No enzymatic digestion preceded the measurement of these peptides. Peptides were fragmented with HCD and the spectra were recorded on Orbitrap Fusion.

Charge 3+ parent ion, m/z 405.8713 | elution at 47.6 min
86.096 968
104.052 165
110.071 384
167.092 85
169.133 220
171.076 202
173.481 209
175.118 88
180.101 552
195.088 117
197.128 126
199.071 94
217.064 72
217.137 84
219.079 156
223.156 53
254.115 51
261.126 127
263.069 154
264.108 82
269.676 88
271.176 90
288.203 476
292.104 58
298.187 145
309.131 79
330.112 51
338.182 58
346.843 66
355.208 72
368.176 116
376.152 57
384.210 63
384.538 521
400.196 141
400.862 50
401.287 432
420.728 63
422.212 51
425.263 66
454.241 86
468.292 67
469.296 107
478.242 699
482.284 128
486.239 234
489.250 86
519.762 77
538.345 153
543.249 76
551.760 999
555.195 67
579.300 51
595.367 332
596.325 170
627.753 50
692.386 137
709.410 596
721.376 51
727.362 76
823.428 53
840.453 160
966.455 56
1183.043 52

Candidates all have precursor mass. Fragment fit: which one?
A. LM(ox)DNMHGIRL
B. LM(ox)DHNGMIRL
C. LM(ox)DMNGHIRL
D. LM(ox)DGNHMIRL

C, i.e. LM(ox)DMNGHIRL. The matched b and y ions number 10 for A, 8 for B, 14 for C and 8 for D.

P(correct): 0.99
Peak assignments: 86.096 (imm L/I); 104.052 (imm M); 110.071 (imm H); 167.092 (int GH-CO); 195.088 (int GH); 197.128 (b(2)-CH4SO); 261.126 (b(2)); 263.069 (int M(ox)D); 269.676 (y(4)++); 271.176 (y(2)-NH3); 288.203 (y(2)); 298.187 (y(5)++); 309.131 (int NGH); 355.208 (y(6)++); 368.176 (y(9)+++); 376.152 (b(3)); 384.538 (prec-CH4SO+++); 400.196 (prec-NH3+++); 401.287 (y(3)); 420.728 (y(7)++); 422.212 (int NGHI); 478.242 (y(8)++); 519.762 (y(9)-CH4SO++); 538.345 (y(4)); 543.249 (y(9)-NH3++); 551.760 (y(9)++); 595.367 (y(5)); 692.386 (y(6)-NH3); 709.410 (y(6)); 823.428 (y(7)-NH3); 840.453 (y(7))